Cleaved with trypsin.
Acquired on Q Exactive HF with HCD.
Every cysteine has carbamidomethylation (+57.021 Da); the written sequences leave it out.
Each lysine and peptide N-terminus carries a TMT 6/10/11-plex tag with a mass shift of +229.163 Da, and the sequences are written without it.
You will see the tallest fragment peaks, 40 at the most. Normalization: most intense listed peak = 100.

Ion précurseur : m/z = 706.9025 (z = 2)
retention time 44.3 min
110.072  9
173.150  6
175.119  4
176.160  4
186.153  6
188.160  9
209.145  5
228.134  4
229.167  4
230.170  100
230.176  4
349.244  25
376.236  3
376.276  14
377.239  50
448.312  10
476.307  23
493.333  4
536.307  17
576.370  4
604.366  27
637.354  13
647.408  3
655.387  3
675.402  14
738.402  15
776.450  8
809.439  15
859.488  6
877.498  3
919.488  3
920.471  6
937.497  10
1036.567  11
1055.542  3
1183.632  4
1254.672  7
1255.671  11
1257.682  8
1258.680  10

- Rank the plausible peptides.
  FVQATTCK, 0.99

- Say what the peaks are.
    228.13 internal VQ
  230.17 cleaved tag
  349.24 a1
  376.28 y1
  377.24 b1
  448.31 a2
  476.31 b2
  536.31 y2
  576.37 a3
  604.37 b3
  637.35 y3
  647.41 a4
  675.40 b4
  738.40 y4
  776.45 b5
  809.44 y5
  859.49 b6-H2O
  877.50 b6
  919.49 y6-H2O
  920.47 y6-NH3
  937.50 y6
  1036.57 y7

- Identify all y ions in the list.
  y1, y2, y3, y4, y5, y6 and y7.

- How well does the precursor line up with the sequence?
  Against the calculated m/z of 706.9022, the error is +0.4 ppm.